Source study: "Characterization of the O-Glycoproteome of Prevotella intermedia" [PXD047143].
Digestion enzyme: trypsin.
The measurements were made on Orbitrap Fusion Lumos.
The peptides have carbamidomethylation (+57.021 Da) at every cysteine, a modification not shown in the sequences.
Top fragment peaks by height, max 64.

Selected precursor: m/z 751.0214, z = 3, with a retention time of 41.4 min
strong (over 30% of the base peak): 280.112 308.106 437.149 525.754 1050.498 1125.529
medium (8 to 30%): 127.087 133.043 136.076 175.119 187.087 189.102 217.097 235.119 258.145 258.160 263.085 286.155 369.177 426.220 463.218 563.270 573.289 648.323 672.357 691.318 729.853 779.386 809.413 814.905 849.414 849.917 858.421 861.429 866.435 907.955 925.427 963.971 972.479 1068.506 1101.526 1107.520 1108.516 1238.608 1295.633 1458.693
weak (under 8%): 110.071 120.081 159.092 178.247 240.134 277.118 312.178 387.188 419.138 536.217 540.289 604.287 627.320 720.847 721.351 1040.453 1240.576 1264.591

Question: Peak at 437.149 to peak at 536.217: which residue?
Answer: Gap: 99.068 | Match: valine (V) | Residue mass: 99.068

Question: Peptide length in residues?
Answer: It has 19 residues.

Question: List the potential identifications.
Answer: CFEVSAVYGLGW[+15.9949]GHVFNHR
Probability: 90%
Close rivals: nothing close

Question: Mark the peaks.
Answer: 175.12 -> y1; 312.18 -> y2; 426.22 -> y3; 573.29 -> y4; 672.36 -> y5; 809.41 -> y6; 866.44 -> y7; 1068.51 -> y8; 1125.53 -> y9; 563.27 -> y9^2; 1238.61 -> y10; 1295.63 -> y11; 648.32 -> y11^2; 1458.69 -> y12; 729.85 -> y12^2; 779.39 -> y13^2; 814.91 -> y14^2; 858.42 -> y15^2; 907.96 -> y16^2; 972.48 -> y17^2; 308.11 -> b2; 437.15 -> b3; 536.22 -> b4; 849.41 -> y7-NH3; 849.92 -> y15-NH3^2; 963.97 -> y17-NH3^2; 419.14 -> b3-H2O; 1108.52 -> b10-H2O; 133.04 -> a1; 280.11 -> a2; 240.13 -> internal VSA-H2O; 258.15 -> internal VSA; 277.12 -> internal FE; 387.19 -> internal EVSA; 463.22 -> internal FEVS; 110.07 -> imm(H); 120.08 -> imm(F); 136.08 -> imm(Y); 159.09 -> imm(W)

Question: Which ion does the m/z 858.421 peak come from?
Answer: It is y15^2 at m/z 858.421: the last 15 residues (SAVYGLGWGHVFNHR), charge 2+.

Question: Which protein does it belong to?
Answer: Major outer membrane protein OmpA (PI172_1321, A0AAD1F7C5), residues 140 to 158 (shared; other genes: 11).

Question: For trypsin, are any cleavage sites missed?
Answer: No missed cleavages.

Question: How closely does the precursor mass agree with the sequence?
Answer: Error in ppm: -0.2 (calculated m/z 751.0216).